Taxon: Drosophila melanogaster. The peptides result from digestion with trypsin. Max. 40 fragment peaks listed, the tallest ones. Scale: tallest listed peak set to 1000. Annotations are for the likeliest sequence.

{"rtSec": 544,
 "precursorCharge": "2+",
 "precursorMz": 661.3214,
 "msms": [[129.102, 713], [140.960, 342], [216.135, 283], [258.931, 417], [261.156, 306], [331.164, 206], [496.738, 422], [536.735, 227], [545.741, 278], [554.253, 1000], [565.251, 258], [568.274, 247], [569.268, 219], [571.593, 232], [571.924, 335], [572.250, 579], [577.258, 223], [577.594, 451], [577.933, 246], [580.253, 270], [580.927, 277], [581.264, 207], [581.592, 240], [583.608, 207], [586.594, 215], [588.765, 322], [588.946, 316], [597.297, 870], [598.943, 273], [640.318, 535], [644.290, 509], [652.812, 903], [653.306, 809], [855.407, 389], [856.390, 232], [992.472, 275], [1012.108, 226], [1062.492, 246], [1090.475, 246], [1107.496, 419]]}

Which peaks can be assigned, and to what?
y1-H2O (129.102) | b2 (216.135) | y2 (261.156) | y8(2+) (496.738) | y5 (640.318) | precursor-NH3(2+) (652.812) | y7 (855.407) | y8 (992.472)

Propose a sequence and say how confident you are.
SKNHTNHNQNK
Confidence: very strong
Lower-ranked matches: nothing close